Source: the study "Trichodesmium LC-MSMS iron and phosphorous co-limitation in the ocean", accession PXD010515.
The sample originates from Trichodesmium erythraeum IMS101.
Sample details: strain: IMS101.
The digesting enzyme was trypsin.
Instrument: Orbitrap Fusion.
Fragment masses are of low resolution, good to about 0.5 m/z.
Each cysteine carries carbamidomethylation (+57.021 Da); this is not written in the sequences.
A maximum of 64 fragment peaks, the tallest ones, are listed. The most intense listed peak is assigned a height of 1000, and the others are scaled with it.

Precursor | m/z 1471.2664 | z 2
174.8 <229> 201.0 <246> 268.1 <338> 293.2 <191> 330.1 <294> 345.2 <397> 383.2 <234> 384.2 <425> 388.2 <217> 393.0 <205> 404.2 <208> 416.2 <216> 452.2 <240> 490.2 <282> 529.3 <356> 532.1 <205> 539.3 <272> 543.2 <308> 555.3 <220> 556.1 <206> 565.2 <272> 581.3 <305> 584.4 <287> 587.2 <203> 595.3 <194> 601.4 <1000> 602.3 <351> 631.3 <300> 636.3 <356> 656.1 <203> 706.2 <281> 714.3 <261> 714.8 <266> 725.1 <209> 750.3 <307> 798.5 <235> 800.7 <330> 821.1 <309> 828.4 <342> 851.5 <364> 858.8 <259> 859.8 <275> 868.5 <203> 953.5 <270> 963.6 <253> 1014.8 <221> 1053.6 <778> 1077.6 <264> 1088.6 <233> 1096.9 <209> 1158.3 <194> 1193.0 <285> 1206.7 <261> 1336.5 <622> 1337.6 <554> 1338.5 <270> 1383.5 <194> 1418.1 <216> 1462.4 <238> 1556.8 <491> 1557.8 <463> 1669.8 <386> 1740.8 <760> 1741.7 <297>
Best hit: ISEQYEPVAAIAIGYPGEPEILPESLR (confidence 90%)
Precursor error: +2.1 ppm
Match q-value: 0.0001
Protein: Nitroreductase (Tery_3562, Q10YM8)
Organism: Trichodesmium erythraeum
Observed mass: 2940.518 Da
Fragment annotation: y5 = 601.4 | y6 +L = 714.3 | y9 +PEI = 1053.6 | y12 +PGE = 1336.5 | y14 +GY = 1556.8 | y15 +I = 1669.8 | y16 +A = 1740.8 | y21²⁺ = 1096.9 | b2 +IS = 201.0 | b3 +E = 330.1 | b6 +QYE = 750.3 | b10 = 1088.6 | y5-NH3 = 584.4 | p-H2O²⁺ = 1462.4 | y5 isotope = 602.3 | y12 isotope = 1337.6 | y14 isotope = 1557.8 | y16 isotope = 1741.7